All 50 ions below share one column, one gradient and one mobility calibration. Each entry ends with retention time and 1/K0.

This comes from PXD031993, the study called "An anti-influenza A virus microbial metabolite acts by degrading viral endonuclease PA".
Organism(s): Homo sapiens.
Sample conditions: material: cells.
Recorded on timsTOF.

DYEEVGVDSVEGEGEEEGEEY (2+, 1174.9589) RT 53.1 min; 1/K0 = 1.203
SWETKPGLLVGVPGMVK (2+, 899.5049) RT 64.1 min; 1/K0 = 1.128
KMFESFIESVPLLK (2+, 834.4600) RT 78.4 min; 1/K0 = 1.102
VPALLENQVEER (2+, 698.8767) RT 42.1 min; 1/K0 = 1.022
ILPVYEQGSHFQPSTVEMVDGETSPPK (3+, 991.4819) RT 57.7 min; 1/K0 = 1.196
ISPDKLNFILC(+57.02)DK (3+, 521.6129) RT 56.3 min; 1/K0 = 0.827
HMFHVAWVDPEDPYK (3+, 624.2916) RT 52.3 min; 1/K0 = 0.894
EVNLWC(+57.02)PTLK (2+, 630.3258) RT 57.7 min; 1/K0 = 0.937
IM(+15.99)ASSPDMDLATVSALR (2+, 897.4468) RT 60.1 min; 1/K0 = 1.131
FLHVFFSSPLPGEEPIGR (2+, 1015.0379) RT 74.3 min; 1/K0 = 1.215
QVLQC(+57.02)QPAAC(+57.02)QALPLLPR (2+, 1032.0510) RT 65.0 min; 1/K0 = 1.190
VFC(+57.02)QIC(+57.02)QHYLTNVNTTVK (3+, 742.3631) RT 45.9 min; 1/K0 = 0.927
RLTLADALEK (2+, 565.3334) RT 37.9 min; 1/K0 = 0.912
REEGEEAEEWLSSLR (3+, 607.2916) RT 59.1 min; 1/K0 = 0.884
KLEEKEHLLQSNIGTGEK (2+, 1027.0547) RT 19.5 min; 1/K0 = 1.210
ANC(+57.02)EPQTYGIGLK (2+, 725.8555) RT 36.4 min; 1/K0 = 1.005
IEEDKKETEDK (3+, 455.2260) RT 6.3 min; 1/K0 = 0.763
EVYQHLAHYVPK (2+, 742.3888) RT 27.1 min; 1/K0 = 1.080
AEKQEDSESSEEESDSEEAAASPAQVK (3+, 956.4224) RT 15.2 min; 1/K0 = 1.038
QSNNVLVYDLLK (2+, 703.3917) RT 69.2 min; 1/K0 = 1.002
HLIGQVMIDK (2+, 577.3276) RT 32.4 min; 1/K0 = 0.911
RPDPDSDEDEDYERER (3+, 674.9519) RT 9.1 min; 1/K0 = 0.894
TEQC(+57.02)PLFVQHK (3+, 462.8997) RT 24.0 min; 1/K0 = 0.767
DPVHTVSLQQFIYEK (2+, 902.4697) RT 62.3 min; 1/K0 = 1.127
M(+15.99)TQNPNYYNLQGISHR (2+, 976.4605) RT 32.5 min; 1/K0 = 1.174
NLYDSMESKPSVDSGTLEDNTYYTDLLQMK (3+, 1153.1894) RT 75.9 min; 1/K0 = 1.114
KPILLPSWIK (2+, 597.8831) RT 59.8 min; 1/K0 = 0.912
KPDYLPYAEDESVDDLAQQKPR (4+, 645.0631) RT 44.6 min; 1/K0 = 0.933
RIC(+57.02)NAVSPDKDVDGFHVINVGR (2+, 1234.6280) RT 40.8 min; 1/K0 = 1.334
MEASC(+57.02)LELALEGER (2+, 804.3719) RT 59.6 min; 1/K0 = 1.043
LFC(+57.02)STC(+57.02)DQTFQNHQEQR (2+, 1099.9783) RT 24.8 min; 1/K0 = 1.209
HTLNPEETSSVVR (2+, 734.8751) RT 19.4 min; 1/K0 = 1.012
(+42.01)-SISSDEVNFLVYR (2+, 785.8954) RT 80.0 min; 1/K0 = 1.087
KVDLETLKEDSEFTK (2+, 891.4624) RT 39.8 min; 1/K0 = 1.138
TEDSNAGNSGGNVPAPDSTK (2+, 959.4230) RT 11.1 min; 1/K0 = 1.108
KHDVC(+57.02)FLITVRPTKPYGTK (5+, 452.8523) RT 35.1 min; 1/K0 = 0.835
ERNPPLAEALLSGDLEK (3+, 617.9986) RT 63.8 min; 1/K0 = 0.837
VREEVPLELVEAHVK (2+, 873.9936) RT 49.9 min; 1/K0 = 1.124
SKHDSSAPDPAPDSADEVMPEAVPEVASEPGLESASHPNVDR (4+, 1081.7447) RT 50.2 min; 1/K0 = 1.201
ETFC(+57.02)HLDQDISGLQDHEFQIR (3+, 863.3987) RT 59.0 min; 1/K0 = 1.039
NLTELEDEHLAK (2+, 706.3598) RT 31.7 min; 1/K0 = 1.022
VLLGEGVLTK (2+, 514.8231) RT 47.0 min; 1/K0 = 0.880
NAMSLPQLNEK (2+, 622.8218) RT 41.5 min; 1/K0 = 0.940
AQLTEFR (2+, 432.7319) RT 24.4 min; 1/K0 = 0.800
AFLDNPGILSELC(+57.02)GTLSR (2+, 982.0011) RT 84.2 min; 1/K0 = 1.162
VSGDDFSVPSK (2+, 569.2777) RT 26.9 min; 1/K0 = 0.868
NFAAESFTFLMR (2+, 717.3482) RT 79.6 min; 1/K0 = 0.985
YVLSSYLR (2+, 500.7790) RT 47.2 min; 1/K0 = 0.872
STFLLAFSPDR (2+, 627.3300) RT 70.4 min; 1/K0 = 0.920
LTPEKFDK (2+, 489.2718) RT 12.3 min; 1/K0 = 0.866